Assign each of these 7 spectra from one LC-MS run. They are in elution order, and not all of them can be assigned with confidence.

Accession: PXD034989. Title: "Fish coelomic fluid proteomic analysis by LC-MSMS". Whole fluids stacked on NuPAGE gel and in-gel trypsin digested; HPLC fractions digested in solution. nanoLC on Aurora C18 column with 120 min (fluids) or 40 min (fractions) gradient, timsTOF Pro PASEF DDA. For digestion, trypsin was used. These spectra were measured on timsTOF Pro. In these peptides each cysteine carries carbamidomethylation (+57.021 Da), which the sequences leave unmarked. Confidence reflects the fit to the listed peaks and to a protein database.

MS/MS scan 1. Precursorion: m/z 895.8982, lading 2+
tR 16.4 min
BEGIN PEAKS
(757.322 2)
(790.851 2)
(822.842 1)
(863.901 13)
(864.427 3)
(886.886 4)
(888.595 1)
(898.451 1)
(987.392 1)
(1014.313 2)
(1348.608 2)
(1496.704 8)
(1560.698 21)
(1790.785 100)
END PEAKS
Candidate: TEPDHM[Oxidation]M[Oxidation]LEGDDKLK
Match probability: 90%
Identified fragments:
BEGIN PEAKS
(757.322 2) "n/a"
(790.851 2) "n/a"
(822.842 1) "b14^2+"
(863.901 13) "parent-CH4SO^2+"
(864.427 3) "n/a"
(886.886 4) "parent-H2O^2+"
(888.595 1) "n/a"
(898.451 1) "n/a"
(987.392 1) "b8"
(1014.313 2) "n/a"
(1348.608 2) "y11"
(1496.704 8) "y13-CH4SO"
(1560.698 21) "y13"
(1790.785 100) "parent"
END PEAKS

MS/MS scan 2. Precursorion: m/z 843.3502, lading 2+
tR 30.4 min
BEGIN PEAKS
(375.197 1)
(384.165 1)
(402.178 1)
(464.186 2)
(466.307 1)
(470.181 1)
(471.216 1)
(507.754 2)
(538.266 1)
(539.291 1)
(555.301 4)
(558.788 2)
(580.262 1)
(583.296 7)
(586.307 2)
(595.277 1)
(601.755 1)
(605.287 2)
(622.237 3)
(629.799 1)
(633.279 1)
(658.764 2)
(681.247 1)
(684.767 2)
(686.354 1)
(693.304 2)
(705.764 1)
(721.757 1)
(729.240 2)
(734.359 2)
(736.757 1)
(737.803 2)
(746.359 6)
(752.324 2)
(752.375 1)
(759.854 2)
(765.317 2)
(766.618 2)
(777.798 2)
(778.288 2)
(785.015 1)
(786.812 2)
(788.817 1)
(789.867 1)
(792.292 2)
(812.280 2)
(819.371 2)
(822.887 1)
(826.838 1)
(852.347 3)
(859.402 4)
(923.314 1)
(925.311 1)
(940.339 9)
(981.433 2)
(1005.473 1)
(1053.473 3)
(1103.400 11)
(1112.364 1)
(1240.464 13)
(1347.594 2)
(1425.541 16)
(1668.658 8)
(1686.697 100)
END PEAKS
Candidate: IFGQHYQMGCECR
Match probability: 99%
Identified fragments:
BEGIN PEAKS
(375.197 1) "n/a"
(384.165 1) "n/a"
(402.178 1) "n/a"
(464.186 2) "y3"
(466.307 1) "n/a"
(470.181 1) "n/a"
(471.216 1) "n/a"
(507.754 2) "n/a"
(538.266 1) "n/a"
(539.291 1) "n/a"
(555.301 4) "a5"
(558.788 2) "n/a"
(580.262 1) "n/a"
(583.296 7) "b5"
(586.307 2) "n/a"
(595.277 1) "n/a"
(601.755 1) "n/a"
(605.287 2) "n/a"
(622.237 3) "n/a"
(629.799 1) "n/a"
(633.279 1) "n/a"
(658.764 2) "n/a"
(681.247 1) "y5"
(684.767 2) "y10^2+"
(686.354 1) "n/a"
(693.304 2) "n/a"
(705.764 1) "n/a"
(721.757 1) "n/a"
(729.240 2) "n/a"
(734.359 2) "n/a"
(736.757 1) "n/a"
(737.803 2) "n/a"
(746.359 6) "b6"
(752.324 2) "n/a"
(752.375 1) "n/a"
(759.854 2) "n/a"
(765.317 2) "n/a"
(766.618 2) "n/a"
(777.798 2) "y12-H2O^2+"
(778.288 2) "y12-NH3^2+"
(785.015 1) "n/a"
(786.812 2) "y12^2+"
(788.817 1) "n/a"
(789.867 1) "n/a"
(792.292 2) "n/a"
(812.280 2) "y6"
(819.371 2) "n/a"
(822.887 1) "n/a"
(826.838 1) "n/a"
(852.347 3) "n/a"
(859.402 4) "n/a"
(923.314 1) "y7-NH3"
(925.311 1) "n/a"
(940.339 9) "y7"
(981.433 2) "n/a"
(1005.473 1) "b8"
(1053.473 3) "n/a"
(1103.400 11) "y8"
(1112.364 1) "n/a"
(1240.464 13) "y9"
(1347.594 2) "n/a"
(1425.541 16) "y11"
(1668.658 8) "n/a"
(1686.697 100) "n/a"
END PEAKS

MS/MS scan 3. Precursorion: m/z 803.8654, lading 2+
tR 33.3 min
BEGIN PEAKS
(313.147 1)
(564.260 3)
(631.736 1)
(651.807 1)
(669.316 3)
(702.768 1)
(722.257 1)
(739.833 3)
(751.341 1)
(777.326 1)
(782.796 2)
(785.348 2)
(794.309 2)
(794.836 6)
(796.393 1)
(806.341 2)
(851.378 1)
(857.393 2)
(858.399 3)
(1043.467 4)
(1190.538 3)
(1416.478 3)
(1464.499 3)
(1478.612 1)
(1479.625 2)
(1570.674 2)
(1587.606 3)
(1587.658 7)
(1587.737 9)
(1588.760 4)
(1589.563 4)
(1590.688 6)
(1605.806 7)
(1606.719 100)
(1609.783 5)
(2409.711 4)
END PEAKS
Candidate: KCQFWTSMEPHR
Match probability: 90%
Identified fragments:
BEGIN PEAKS
(313.147 1) "n/a"
(564.260 3) "b4"
(631.736 1) "n/a"
(651.807 1) "n/a"
(669.316 3) "y5"
(702.768 1) "n/a"
(722.257 1) "n/a"
(739.833 3) "y11^2+"
(751.341 1) "n/a"
(777.326 1) "n/a"
(782.796 2) "n/a"
(785.348 2) "n/a"
(794.309 2) "n/a"
(794.836 6) "n/a"
(796.393 1) "n/a"
(806.341 2) "n/a"
(851.378 1) "b6"
(857.393 2) "y7"
(858.399 3) "n/a"
(1043.467 4) "y8"
(1190.538 3) "y9"
(1416.478 3) "n/a"
(1464.499 3) "n/a"
(1478.612 1) "y11"
(1479.625 2) "n/a"
(1570.674 2) "n/a"
(1587.606 3) "n/a"
(1587.658 7) "n/a"
(1587.737 9) "n/a"
(1588.760 4) "n/a"
(1589.563 4) "n/a"
(1590.688 6) "n/a"
(1605.806 7) "n/a"
(1606.719 100) "parent"
(1609.783 5) "n/a"
(2409.711 4) "n/a"
END PEAKS

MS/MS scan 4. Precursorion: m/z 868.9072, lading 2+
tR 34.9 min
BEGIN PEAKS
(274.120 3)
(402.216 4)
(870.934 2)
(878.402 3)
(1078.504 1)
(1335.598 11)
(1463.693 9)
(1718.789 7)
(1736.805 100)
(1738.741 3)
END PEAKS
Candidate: CLKPCTVTVEEMNR
Match probability: 90%
Identified fragments:
BEGIN PEAKS
(274.120 3) "b2"
(402.216 4) "b3"
(870.934 2) "n/a"
(878.402 3) "y7"
(1078.504 1) "n/a"
(1335.598 11) "y11"
(1463.693 9) "y12"
(1718.789 7) "n/a"
(1736.805 100) "parent"
(1738.741 3) "n/a"
END PEAKS

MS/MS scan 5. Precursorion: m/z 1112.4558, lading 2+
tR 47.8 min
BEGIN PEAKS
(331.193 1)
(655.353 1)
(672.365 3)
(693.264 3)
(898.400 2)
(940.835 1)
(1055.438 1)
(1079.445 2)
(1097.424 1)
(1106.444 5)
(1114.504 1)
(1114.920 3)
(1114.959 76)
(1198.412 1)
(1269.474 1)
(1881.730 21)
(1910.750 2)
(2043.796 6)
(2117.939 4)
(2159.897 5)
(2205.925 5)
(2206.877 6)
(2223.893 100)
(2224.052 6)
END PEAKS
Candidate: NTVM[Oxidation]ACCSSADITM[Oxidation]CLTEK
Match probability: 60%
Identified fragments:
BEGIN PEAKS
(331.193 1) "n/a"
(655.353 1) "n/a"
(672.365 3) "n/a"
(693.264 3) "b6"
(898.400 2) "y7"
(940.835 1) "n/a"
(1055.438 1) "y18^2+"
(1079.445 2) "n/a"
(1097.424 1) "n/a"
(1106.444 5) "n/a"
(1114.504 1) "n/a"
(1114.920 3) "n/a"
(1114.959 76) "n/a"
(1198.412 1) "n/a"
(1269.474 1) "n/a"
(1881.730 21) "n/a"
(1910.750 2) "n/a"
(2043.796 6) "n/a"
(2117.939 4) "n/a"
(2159.897 5) "n/a"
(2205.925 5) "n/a"
(2206.877 6) "n/a"
(2223.893 100) "parent"
(2224.052 6) "n/a"
END PEAKS

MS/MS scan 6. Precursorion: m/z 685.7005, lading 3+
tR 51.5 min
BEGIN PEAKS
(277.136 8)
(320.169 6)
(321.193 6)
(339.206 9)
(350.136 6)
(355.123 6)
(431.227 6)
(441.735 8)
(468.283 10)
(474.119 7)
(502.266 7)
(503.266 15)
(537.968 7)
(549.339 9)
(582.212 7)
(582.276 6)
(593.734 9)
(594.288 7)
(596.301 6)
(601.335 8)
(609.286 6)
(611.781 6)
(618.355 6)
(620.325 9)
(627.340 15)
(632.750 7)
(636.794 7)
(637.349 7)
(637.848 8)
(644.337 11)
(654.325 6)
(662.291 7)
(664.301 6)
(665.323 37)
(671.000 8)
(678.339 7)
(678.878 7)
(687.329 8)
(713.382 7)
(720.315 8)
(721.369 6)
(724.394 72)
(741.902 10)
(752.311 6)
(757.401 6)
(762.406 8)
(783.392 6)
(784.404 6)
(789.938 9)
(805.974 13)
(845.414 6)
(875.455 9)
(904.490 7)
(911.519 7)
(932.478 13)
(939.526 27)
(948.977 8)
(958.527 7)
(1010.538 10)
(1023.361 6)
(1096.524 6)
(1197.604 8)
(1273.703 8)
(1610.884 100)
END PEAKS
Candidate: M[Oxidation]SPIPQIYVASKPPSAPQK
Match probability: 90%
Identified fragments:
BEGIN PEAKS
(277.136 8) "n/a"
(320.169 6) "n/a"
(321.193 6) "n/a"
(339.206 9) "n/a"
(350.136 6) "n/a"
(355.123 6) "n/a"
(431.227 6) "n/a"
(441.735 8) "n/a"
(468.283 10) "n/a"
(474.119 7) "n/a"
(502.266 7) "int. PQIY"
(503.266 15) "n/a"
(537.968 7) "n/a"
(549.339 9) "int. PIPQI"
(582.212 7) "n/a"
(582.276 6) "n/a"
(593.734 9) "n/a"
(594.288 7) "n/a"
(596.301 6) "n/a"
(601.335 8) "n/a"
(609.286 6) "n/a"
(611.781 6) "n/a"
(618.355 6) "n/a"
(620.325 9) "n/a"
(627.340 15) "y6"
(632.750 7) "n/a"
(636.794 7) "n/a"
(637.349 7) "n/a"
(637.848 8) "n/a"
(644.337 11) "n/a"
(654.325 6) "n/a"
(662.291 7) "n/a"
(664.301 6) "n/a"
(665.323 37) "n/a"
(671.000 8) "n/a"
(678.339 7) "n/a"
(678.878 7) "n/a"
(687.329 8) "n/a"
(713.382 7) "n/a"
(720.315 8) "n/a"
(721.369 6) "n/a"
(724.394 72) "y7"
(741.902 10) "n/a"
(752.311 6) "n/a"
(757.401 6) "n/a"
(762.406 8) "n/a"
(783.392 6) "b7"
(784.404 6) "n/a"
(789.938 9) "n/a"
(805.974 13) "n/a"
(845.414 6) "n/a"
(875.455 9) "n/a"
(904.490 7) "n/a"
(911.519 7) "n/a"
(932.478 13) "n/a"
(939.526 27) "y9"
(948.977 8) "n/a"
(958.527 7) "n/a"
(1010.538 10) "y10"
(1023.361 6) "n/a"
(1096.524 6) "n/a"
(1197.604 8) "n/a"
(1273.703 8) "n/a"
(1610.884 100) "y15"
END PEAKS

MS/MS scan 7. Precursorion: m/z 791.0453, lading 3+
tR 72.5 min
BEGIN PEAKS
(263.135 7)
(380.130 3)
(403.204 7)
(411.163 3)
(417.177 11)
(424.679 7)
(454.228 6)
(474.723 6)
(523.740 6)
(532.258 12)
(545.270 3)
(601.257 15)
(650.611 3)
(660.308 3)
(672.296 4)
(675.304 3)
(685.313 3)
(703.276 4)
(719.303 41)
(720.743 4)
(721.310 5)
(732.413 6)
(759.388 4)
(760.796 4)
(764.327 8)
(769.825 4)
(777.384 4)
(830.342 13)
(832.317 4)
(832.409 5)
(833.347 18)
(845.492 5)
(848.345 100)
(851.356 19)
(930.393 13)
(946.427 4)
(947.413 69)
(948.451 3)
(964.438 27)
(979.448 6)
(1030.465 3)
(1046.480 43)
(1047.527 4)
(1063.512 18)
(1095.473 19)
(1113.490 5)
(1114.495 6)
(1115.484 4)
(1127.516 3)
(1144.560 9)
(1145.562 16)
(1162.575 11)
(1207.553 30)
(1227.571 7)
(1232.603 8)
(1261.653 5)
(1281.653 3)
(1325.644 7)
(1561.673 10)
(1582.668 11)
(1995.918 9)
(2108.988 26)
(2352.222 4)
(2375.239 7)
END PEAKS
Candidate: YVPLDQM[Oxidation]YSLVVVEDNSNNR
Match probability: 90%
Identified fragments:
BEGIN PEAKS
(263.135 7) "b2"
(380.130 3) "n/a"
(403.204 7) "y3"
(411.163 3) "n/a"
(417.177 11) "n/a"
(424.679 7) "y7^2+"
(454.228 6) "int. PLDQ"
(474.723 6) "n/a"
(523.740 6) "y9^2+"
(532.258 12) "n/a"
(545.270 3) "n/a"
(601.257 15) "n/a"
(650.611 3) "n/a"
(660.308 3) "n/a"
(672.296 4) "n/a"
(675.304 3) "n/a"
(685.313 3) "n/a"
(703.276 4) "n/a"
(719.303 41) "y6"
(720.743 4) "n/a"
(721.310 5) "n/a"
(732.413 6) "n/a"
(759.388 4) "n/a"
(760.796 4) "n/a"
(764.327 8) "int. PLDQM[Oxidation]Y"
(769.825 4) "n/a"
(777.384 4) "n/a"
(830.342 13) "y7-H2O"
(832.317 4) "n/a"
(832.409 5) "n/a"
(833.347 18) "n/a"
(845.492 5) "n/a"
(848.345 100) "y7"
(851.356 19) "n/a"
(930.393 13) "y8-NH3"
(946.427 4) "n/a"
(947.413 69) "y8"
(948.451 3) "n/a"
(964.438 27) "n/a"
(979.448 6) "n/a"
(1030.465 3) "n/a"
(1046.480 43) "y9"
(1047.527 4) "n/a"
(1063.512 18) "n/a"
(1095.473 19) "b9-H2O"
(1113.490 5) "b9"
(1114.495 6) "b9 13C"
(1115.484 4) "n/a"
(1127.516 3) "n/a"
(1144.560 9) "n/a"
(1145.562 16) "y10"
(1162.575 11) "b10-CH4SO"
(1207.553 30) "n/a"
(1227.571 7) "n/a"
(1232.603 8) "n/a"
(1261.653 5) "n/a"
(1281.653 3) "n/a"
(1325.644 7) "b11"
(1561.673 10) "n/a"
(1582.668 11) "n/a"
(1995.918 9) "n/a"
(2108.988 26) "y18"
(2352.222 4) "n/a"
(2375.239 7) "n/a"
END PEAKS